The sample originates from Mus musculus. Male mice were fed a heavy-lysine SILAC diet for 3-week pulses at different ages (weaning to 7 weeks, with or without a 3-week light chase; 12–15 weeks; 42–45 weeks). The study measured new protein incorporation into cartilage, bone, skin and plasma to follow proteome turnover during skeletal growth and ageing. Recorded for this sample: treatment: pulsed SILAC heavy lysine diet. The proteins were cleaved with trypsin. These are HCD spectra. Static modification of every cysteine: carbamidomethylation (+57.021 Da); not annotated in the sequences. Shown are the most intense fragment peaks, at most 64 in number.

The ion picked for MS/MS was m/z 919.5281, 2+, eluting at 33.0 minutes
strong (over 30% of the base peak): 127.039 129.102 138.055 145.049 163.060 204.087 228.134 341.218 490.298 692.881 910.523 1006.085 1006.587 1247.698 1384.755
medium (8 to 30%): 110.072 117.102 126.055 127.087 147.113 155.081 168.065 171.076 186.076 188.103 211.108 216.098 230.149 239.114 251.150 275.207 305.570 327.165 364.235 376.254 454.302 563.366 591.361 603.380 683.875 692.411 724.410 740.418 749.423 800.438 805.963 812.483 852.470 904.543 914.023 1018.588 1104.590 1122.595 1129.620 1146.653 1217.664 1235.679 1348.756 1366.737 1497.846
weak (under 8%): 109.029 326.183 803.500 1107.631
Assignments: 147.113 y1; 275.207 y2; 376.254 y3; 490.298 y4; 603.380 y5; 803.500 y7; 904.543 y8; 1018.588 y9; 1146.653 y10; 1247.698 y11; 1384.755 y12; 692.881 y12(2+); 1497.846 y13; 749.423 y13(2+); 805.963 y14(2+); 228.134 b2; 341.218 b3; 454.302 b4; 591.361 b5; 692.411 b6; 1122.595 b10; 1235.679 b11; 1348.756 b12; 129.102 y1-H2O; 1129.620 y10-NH3; 1366.737 y12-H2O; 683.875 y12-H2O(2+); 740.418 y13-H2O(2+); 211.108 b2-NH3; 1104.590 b10-H2O; 1217.664 b11-H2O; 563.366 a5; 910.523 prec-H2O(2+); 188.103 int NT-CO; 216.098 int NT; 230.149 int TK; 239.114 int HT; 251.150 int LH; 364.235 int LLH; 110.072 imm H
Shortlist:
- VQLLHTQNTSLINTKK | firm
Mods: none
Theoretical neutral mass: 1837.0421 Da
Matched intensity: 56%
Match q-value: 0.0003
Observed mass: 1837.042 Da
Residues the ladder does not order: V1-Q2